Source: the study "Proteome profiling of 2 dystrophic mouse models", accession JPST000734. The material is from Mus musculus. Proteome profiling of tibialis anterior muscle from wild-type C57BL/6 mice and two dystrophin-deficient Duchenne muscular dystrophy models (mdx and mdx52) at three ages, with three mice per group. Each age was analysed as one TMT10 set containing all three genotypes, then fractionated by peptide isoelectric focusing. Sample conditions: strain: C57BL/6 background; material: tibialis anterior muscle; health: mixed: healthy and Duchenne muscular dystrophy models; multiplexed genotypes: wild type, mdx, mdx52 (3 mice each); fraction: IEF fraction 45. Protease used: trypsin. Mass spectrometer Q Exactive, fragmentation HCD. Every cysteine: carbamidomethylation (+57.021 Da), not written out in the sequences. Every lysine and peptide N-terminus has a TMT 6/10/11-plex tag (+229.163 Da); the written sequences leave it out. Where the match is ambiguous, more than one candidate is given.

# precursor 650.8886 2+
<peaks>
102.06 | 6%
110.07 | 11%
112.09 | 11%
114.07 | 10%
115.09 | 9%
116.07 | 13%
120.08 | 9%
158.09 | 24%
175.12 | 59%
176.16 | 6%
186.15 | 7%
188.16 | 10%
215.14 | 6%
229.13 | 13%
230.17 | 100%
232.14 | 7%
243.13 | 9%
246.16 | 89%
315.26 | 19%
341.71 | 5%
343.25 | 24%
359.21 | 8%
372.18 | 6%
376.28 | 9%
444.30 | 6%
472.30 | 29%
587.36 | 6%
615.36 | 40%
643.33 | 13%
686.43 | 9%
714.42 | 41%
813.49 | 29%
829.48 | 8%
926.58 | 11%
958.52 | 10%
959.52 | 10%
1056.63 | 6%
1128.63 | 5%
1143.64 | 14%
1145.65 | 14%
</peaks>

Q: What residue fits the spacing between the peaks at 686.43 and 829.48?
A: Observed 143.05, residue mass 143.06, matched to glutamate (E) with methylation.

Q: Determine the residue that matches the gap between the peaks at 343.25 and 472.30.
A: With a residue mass of 129.04, glutamate (E) matches the gap of 129.05.

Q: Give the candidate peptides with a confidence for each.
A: {"IEE[Methyl]VVLEAR": "90%"}

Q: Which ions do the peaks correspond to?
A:
ion	m/z
y1	175.12
y2	246.16
y6	686.43
y7	829.48
y8	958.52
b1	343.25
b2	472.30
b3	615.36
b4	714.42
b5	813.49
b6	926.58
y1-17	158.09
y2-17	229.13
a1	315.26
a2	444.30
internal E[Methyl]V-28	215.14
internal E[Methyl]V	243.13
internal EE[Methyl]V	372.18
E immonium	102.06
R-17 immonium	112.09
cleaved tag	230.17
y8 isotope	959.52

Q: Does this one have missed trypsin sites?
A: None were missed.

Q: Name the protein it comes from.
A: Glycogen debranching enzyme (Agl, F8VPN4), residues 772 to 780.

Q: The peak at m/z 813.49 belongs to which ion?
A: The peak at m/z 813.49 is b5: the first 5 residues (IEEVV), charge 1+.

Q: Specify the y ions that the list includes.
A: y1, y2, y6, y7 and y8.